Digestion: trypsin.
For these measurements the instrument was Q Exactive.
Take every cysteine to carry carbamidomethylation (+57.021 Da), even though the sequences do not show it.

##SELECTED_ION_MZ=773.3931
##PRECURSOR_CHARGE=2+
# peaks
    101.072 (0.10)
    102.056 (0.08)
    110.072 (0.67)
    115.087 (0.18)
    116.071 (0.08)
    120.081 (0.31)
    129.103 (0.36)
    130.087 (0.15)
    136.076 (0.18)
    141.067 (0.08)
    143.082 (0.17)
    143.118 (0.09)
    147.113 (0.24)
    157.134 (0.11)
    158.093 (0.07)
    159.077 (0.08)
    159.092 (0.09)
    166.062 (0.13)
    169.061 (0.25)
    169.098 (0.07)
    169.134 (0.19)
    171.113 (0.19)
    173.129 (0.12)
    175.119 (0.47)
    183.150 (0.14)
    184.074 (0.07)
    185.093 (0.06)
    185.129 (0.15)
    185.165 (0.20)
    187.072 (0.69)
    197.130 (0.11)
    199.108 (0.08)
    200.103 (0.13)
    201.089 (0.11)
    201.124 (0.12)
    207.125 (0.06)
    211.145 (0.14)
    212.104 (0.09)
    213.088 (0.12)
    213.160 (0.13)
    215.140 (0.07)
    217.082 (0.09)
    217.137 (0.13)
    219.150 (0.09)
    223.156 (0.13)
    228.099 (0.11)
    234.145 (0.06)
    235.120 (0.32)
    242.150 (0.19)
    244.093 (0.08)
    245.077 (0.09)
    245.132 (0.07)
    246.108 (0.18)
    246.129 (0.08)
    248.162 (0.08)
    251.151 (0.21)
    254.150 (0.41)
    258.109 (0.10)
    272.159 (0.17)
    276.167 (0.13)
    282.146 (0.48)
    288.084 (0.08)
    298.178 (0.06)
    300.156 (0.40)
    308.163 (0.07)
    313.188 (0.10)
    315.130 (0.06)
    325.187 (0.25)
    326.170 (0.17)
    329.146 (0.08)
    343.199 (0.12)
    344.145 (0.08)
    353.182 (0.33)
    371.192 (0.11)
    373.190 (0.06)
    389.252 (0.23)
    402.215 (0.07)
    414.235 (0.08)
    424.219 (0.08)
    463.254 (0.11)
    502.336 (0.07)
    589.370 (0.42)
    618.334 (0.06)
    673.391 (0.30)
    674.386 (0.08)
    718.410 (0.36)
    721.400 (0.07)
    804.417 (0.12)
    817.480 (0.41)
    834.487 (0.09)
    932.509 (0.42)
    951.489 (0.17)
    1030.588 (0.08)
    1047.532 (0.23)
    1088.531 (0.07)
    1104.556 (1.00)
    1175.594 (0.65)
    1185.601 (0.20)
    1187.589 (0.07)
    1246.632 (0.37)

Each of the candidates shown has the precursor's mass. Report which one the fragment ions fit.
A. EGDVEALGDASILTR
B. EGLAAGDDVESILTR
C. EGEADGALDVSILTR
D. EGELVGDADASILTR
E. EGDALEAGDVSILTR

B

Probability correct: 0.99
Explained peaks:
- 102.06: a1
- 115.09: int AA-28
- 143.08: int AA
- 143.12: int GL-28
- 157.13: int LA-28
- 158.09: y1-17
- 159.08: a2
- 169.06: b2-18
- 171.11: int GL
- 173.13: int SI-28
- 175.12: y1
- 185.13: int LA
- 187.07: b2
- 197.13: int LT-18
- 200.10: int AAG
- 201.12: int SI
- 215.14: int LT
- 217.08: int ES
- 242.15: int GLA
- 244.09: int AGD
- 272.16: a3
- 276.17: y2
- 282.15: b3-18
- 288.08: int GDD
- 300.16: b3
- 313.19: int GLAA
- 315.13: int AAGD
- 343.20: a4
- 344.15: int DVE
- 353.18: b4-18
- 371.19: b4
- 389.25: y3
- 424.22: b5-18
- 502.34: y4
- 589.37: y5
- 718.41: y6
- 817.48: y7
- 932.51: y8
- 1047.53: y9
- 1104.56: y10
- 1175.59: y11
- 1246.63: y12